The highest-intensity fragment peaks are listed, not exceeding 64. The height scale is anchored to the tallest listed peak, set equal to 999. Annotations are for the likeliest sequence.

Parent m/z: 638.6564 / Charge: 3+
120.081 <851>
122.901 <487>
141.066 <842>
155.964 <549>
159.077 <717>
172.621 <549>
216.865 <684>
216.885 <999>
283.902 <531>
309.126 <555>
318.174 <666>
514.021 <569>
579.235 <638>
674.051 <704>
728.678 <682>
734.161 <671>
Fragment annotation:
b2-18: 141.066
b2: 159.077
y3: 318.174
Ranking:
1. ASGGTVTWLGHDLLGMGNK 60%
Neutral mass: 1912.947 Da

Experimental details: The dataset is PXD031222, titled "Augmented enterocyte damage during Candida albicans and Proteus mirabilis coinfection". Species listed for the study: Candida albicans and Proteus mirabilis HI4320. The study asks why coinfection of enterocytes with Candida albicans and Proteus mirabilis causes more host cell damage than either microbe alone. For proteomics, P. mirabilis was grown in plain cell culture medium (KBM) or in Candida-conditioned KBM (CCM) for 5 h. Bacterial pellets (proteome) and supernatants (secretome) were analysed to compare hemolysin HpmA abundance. The sample: strain: HI4320; medium: KBM cell culture medium; treatment: none (unconditioned medium); time: 5 h. enzyme=trypsin. The mass spectrometer was Q Exactive HF.